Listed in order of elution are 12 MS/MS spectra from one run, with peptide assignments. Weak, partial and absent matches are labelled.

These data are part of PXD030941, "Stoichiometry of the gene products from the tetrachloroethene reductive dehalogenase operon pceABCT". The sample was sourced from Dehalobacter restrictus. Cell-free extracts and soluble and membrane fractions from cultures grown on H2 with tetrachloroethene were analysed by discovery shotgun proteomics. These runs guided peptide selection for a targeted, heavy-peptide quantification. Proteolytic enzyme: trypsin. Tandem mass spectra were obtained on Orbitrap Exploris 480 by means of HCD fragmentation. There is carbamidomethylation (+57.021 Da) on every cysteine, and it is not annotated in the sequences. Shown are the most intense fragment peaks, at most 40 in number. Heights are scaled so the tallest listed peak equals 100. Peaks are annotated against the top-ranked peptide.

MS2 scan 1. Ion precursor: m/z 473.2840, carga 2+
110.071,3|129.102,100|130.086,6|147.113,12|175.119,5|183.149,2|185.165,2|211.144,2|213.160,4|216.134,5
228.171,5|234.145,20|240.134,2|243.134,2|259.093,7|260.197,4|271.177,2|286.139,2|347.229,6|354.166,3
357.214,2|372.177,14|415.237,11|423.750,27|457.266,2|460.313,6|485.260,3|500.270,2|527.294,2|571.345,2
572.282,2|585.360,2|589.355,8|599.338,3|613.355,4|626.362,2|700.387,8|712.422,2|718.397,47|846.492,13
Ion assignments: 147.113 (y1), 234.145 (y2), 347.229 (y3), 460.313 (y4), 589.355 (y5), 718.397 (y6), 846.492 (y7), 423.750 (y7(2+)), 228.171 (b2), 357.214 (b3), 599.338 (b5), 712.422 (b6), 129.102 (y1-H2O), 130.086 (y1-NH3), 216.134 (y2-H2O), 571.345 (y5-H2O), 700.387 (y6-H2O), 415.237 (y7-NH3(2+)), 211.144 (b2-NH3), 243.134 (int. EL), 259.093 (int. EE), 354.166 (int. EEL-H2O), 372.177 (int. EEL), 485.260 (int. EELI), 500.270 (int. KEEL)
Hits:
- VKEELISK | 99%
PTMs: none; Formula: C42H76N10O14; Backbone bonds with an ion: 7 of 7

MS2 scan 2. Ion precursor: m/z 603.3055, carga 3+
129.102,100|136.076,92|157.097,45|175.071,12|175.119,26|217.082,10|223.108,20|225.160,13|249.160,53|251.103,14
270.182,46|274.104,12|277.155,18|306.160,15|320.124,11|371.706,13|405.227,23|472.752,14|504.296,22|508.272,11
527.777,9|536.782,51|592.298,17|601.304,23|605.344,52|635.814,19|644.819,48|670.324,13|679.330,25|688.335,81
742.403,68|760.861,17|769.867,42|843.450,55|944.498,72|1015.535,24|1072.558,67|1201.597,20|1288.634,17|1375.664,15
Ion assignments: 175.119 (y1), 306.160 (y2), 405.227 (y3), 504.296 (y4), 605.344 (y5), 742.403 (y6), 371.706 (y6(2+)), 843.450 (y7), 944.498 (y8), 472.752 (y8(2+)), 1015.535 (y9), 508.272 (y9(2+)), 1072.558 (y10), 536.782 (y10(2+)), 1201.597 (y11), 601.304 (y11(2+)), 1288.634 (y12), 644.819 (y12(2+)), 1375.664 (y13), 688.335 (y13(2+)), 769.867 (y14(2+)), 157.097 (b2), 270.182 (b3), 527.777 (y10-H2O(2+)), 592.298 (y11-H2O(2+)), 635.814 (y12-H2O(2+)), 679.330 (y13-H2O(2+)), 760.861 (y14-H2O(2+)), 129.102 (a2), 175.071 (int. SS), 217.082 (int. SE), 223.108 (int. YS-CO), 249.160 (int. IY-CO), 251.103 (int. YS), 274.104 (int. SEG), 277.155 (int. IY), 136.076 (imm(Y))
Hits:
- GVIYSSEGATTHTVVMR | 99%
PTMs: none; Formula: C77H126N22O26S; Backbone bonds with an ion: 15 of 16

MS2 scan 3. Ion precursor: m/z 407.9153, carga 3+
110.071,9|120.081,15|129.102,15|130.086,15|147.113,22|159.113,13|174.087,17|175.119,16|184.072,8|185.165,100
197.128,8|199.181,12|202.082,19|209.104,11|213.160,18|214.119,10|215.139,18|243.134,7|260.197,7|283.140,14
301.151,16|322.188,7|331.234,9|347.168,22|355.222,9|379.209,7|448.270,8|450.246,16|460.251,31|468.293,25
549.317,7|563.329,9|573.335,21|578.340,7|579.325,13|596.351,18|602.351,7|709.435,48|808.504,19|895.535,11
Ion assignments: 147.113 (y1), 260.197 (y2), 331.234 (y3), 468.293 (y4), 596.351 (y5), 709.435 (y6), 355.222 (y6(2+)), 808.504 (y7), 895.535 (y8), 448.270 (y8(2+)), 213.160 (b2), 129.102 (y1-H2O), 130.086 (y1-NH3), 579.325 (y5-NH3), 185.165 (a2), 174.087 (int. NS-CO), 184.072 (int. NS-H2O), 202.082 (int. NS), 209.104 (int. HA), 214.119 (int. VN), 283.140 (int. VNS-H2O), 301.151 (int. VNS), 322.188 (int. HAI), 379.209 (int. IQH), 450.246 (int. IQHA), 110.071 (imm(H))
Hits:
- LVNSVIQHAIK | 99%
PTMs: none; Formula: C55H96N16O15; Backbone bonds with an ion: 9 of 10

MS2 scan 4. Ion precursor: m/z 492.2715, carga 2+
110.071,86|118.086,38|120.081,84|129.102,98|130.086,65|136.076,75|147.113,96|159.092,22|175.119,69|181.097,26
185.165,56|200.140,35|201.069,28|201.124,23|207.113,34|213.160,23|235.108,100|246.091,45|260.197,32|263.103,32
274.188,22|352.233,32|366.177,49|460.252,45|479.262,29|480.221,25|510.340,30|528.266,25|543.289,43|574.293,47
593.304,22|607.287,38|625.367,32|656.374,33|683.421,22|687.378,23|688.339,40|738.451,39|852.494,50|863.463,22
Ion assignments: 147.113 (y1), 260.197 (y2), 510.340 (y4), 625.367 (y5), 738.451 (y6), 852.494 (y7), 246.091 (b2), 129.102 (y1-H2O), 130.086 (y1-NH3), 366.177 (int. LDH), 479.262 (int. LDHI), 480.221 (int. NLDH), 110.071 (imm(H))
Hits:
- MNLDHILK | 99%
PTMs: none; Formula: C43H74N12O12S; Backbone bonds with an ion: 6 of 7

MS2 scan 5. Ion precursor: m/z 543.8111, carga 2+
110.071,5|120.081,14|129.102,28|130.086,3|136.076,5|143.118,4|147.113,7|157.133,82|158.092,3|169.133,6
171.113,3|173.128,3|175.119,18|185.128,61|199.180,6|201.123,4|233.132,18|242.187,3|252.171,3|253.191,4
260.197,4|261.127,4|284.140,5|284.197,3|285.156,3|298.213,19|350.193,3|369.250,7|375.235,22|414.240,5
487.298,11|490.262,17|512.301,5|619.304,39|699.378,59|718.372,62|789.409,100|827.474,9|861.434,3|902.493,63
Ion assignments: 175.119 (y1), 375.235 (y3), 490.262 (y4), 619.304 (y5), 718.372 (y6), 789.409 (y7), 902.493 (y8), 185.128 (b2), 298.213 (b3), 369.250 (b4), 158.092 (y1-NH3), 157.133 (a2), 143.118 (int. AV-CO), 171.113 (int. AV), 173.128 (int. SL-CO), 201.123 (int. SL), 284.197 (int. IAV)
Hits:
- AIIAVEDSLR | 99%
PTMs: none; Formula: C47H83N13O16; Backbone bonds with an ion: 7 of 9

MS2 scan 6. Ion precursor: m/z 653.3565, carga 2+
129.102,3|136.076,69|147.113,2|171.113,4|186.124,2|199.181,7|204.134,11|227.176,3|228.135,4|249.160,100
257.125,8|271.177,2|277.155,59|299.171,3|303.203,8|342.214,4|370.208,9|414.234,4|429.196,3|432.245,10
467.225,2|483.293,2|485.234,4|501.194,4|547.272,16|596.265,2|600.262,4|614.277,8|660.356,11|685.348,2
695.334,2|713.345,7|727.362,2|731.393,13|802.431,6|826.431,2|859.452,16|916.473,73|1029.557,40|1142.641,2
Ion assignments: 147.113 (y1), 204.134 (y2), 303.203 (y3), 432.245 (y4), 547.272 (y5), 660.356 (y6), 731.393 (y7), 802.431 (y8), 859.452 (y9), 916.473 (y10), 1029.557 (y11), 1142.641 (y12), 277.155 (b2), 129.102 (y1-H2O), 186.124 (y2-H2O), 414.234 (y4-H2O), 249.160 (a2), 171.113 (int. IG), 199.181 (int. LI-CO), 227.176 (int. LI), 228.135 (int. IGG), 257.125 (int. GGAA), 299.171 (int. IGGA), 429.196 (int. AIDE), 136.076 (imm(Y))
Hits:
- YLIGGAAIDEVGK | 99%
PTMs: none; Formula: C59H96N14O19; Backbone bonds with an ion: 12 of 12

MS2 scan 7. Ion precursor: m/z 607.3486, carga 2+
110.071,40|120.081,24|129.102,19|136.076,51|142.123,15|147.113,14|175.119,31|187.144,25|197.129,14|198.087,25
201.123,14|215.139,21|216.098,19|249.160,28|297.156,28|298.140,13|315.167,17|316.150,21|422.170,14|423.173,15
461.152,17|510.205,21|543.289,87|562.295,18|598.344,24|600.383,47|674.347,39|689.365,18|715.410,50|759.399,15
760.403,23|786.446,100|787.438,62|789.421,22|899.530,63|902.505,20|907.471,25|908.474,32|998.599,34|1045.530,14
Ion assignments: 175.119 (y1), 600.383 (y5), 715.410 (y6), 786.446 (y7), 899.530 (y8), 998.599 (y9), 216.098 (b2), 315.167 (b3), 198.087 (b2-H2O), 297.156 (b3-H2O), 298.140 (b3-NH3), 598.344 (p-H2O(2+))
Hits:
- QSVIADAIQLR | 99%
PTMs: none; Formula: C52H92N16O17; Backbone bonds with an ion: 6 of 10

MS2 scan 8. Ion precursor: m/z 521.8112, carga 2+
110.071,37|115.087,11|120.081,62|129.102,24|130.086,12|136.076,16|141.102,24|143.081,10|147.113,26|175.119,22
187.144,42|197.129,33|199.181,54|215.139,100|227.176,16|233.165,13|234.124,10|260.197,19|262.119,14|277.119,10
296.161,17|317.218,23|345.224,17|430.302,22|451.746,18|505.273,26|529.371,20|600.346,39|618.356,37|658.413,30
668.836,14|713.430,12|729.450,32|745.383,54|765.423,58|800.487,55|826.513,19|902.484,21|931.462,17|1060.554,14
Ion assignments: 147.113 (y1), 260.197 (y2), 317.218 (y3), 430.302 (y4), 529.371 (y5), 658.413 (y6), 729.450 (y7), 800.487 (y8), 129.102 (y1-H2O), 130.086 (y1-NH3), 296.161 (b3-H2O), 215.139 (a2)
Hits:
- EIAAEVLGLK | 99%
PTMs: none; Formula: C47H83N11O15; Backbone bonds with an ion: 8 of 9
Probable second peptide in the scan: ILFESAHFLGSSVR (3+), giving 175.119 (y1), 227.176 (b2), 505.273 (y5), 618.356 (y6), 765.423 (y7), 902.484 (y8), 1060.554 (y10)

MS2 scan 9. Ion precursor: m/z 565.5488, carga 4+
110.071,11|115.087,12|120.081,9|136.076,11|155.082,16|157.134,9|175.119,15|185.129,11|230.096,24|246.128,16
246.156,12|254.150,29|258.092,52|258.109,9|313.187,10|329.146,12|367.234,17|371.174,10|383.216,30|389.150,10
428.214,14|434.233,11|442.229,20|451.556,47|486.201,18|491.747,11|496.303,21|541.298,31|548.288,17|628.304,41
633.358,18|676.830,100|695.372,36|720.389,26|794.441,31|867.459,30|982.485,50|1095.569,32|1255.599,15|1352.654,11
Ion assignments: 175.119 (y1), 246.156 (y2), 383.216 (y3), 496.303 (y4), 633.358 (y5), 720.389 (y6), 867.459 (y7), 434.233 (y7(2+)), 982.485 (y8), 491.747 (y8(2+)), 1095.569 (y9), 548.288 (y9(2+)), 1255.599 (y10), 628.304 (y10(2+)), 1352.654 (y11), 676.830 (y11(2+)), 451.556 (y11(3+)), 185.129 (b2), 313.187 (b3), 442.229 (b4), 541.298 (b5), 695.372 (b7), 794.441 (b8), 157.134 (a2), 155.082 (int. PG), 230.096 (int. PC-CO), 254.150 (int. VPG), 258.092 (int. PC), 258.109 (int. QE), 329.146 (int. AQE), 367.234 (int. PGVL), 371.174 (int. LPC), 389.150 (int. CID), 428.214 (int. AQEV), 486.201 (int. PCID), 110.071 (imm(H)), 120.081 (imm(F))
Hits:
- IAQEVPGVLPCIDFSHLHAR | 99%
PTMs: only the fixed ones; Formula: C101H159N29O28S; Backbone bonds with an ion: 17 of 19

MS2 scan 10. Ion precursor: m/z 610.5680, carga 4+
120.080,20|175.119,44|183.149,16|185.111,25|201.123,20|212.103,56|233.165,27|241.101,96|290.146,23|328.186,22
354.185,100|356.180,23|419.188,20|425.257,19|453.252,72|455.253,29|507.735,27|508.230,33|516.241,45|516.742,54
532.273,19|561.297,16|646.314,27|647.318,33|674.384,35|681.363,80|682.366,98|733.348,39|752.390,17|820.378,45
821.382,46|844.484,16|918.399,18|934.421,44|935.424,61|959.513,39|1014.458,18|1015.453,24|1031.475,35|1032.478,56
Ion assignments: 647.318 (y11(2+)), 752.390 (y13(2+)), 532.273 (y19(4+)), 120.080 (imm(F))
Hits:
- AELDHGSLIPLYFLHQAGWSGK | 60%
Probable second peptide in the scan: LFDGILASIDR (2+), giving 175.119 (y1), 290.146 (y2), 561.297 (y5), 674.384 (y6), 844.484 (y8), 959.513 (y9)

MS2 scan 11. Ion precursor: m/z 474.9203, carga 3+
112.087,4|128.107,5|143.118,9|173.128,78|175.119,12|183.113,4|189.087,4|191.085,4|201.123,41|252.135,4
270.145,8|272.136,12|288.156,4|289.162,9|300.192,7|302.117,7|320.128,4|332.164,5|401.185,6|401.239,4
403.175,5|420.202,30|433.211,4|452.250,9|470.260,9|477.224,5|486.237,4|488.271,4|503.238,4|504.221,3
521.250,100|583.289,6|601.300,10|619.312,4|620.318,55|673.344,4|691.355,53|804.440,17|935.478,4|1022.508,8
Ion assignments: 175.119 (y1), 289.162 (y2), 420.202 (y3), 521.250 (y4), 620.318 (y5), 691.355 (y6), 804.440 (y7), 935.478 (y8), 1022.508 (y9), 201.123 (b2), 300.192 (b3), 401.239 (b4), 488.271 (b5), 619.312 (b6), 272.136 (y2-NH3), 403.175 (y3-NH3), 503.238 (y4-H2O), 504.221 (y4-NH3), 673.344 (y6-H2O), 183.113 (b2-H2O), 470.260 (b5-H2O), 601.300 (b6-H2O), 173.128 (a2), 189.087 (int. TS), 270.145 (int. VTS-H2O), 288.156 (int. VTS), 302.117 (int. TSM-H2O), 320.128 (int. TSM), 332.164 (int. SML), 433.211 (int. TSML), 112.087 (imm(R-NH3))
Hits:
- SLVTSMLAVTMNR | 99%
PTMs: none; Formula: C59H107N17O19S2; Backbone bonds with an ion: 11 of 12

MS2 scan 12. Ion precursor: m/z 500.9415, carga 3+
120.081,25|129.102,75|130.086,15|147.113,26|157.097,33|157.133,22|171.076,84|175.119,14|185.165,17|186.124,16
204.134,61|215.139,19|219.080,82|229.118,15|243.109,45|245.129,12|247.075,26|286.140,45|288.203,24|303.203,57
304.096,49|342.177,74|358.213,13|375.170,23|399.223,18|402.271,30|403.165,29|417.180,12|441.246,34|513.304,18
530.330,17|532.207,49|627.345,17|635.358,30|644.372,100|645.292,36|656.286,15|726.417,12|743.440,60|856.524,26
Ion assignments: 147.113 (y1), 204.134 (y2), 303.203 (y3), 402.271 (y4), 530.330 (y5), 644.372 (y6), 743.440 (y7), 856.524 (y8), 247.075 (b2), 304.096 (b3), 403.165 (b4), 532.207 (b5), 645.292 (b6), 129.102 (y1-H2O), 130.086 (y1-NH3), 186.124 (y2-H2O), 513.304 (y5-NH3), 627.345 (y6-NH3), 726.417 (y7-NH3), 219.080 (a2), 375.170 (a4), 157.097 (int. GV), 229.118 (int. VE), 243.109 (int. NQ), 286.140 (int. GVE), 342.177 (int. VNQ), 399.223 (int. GVEI), 417.180 (int. MGVE), 441.246 (int. VNQV)
Hits:
- DMGVEILVNQVVGK | 99%
PTMs: none; Formula: C65H113N17O21S; Backbone bonds with an ion: 12 of 13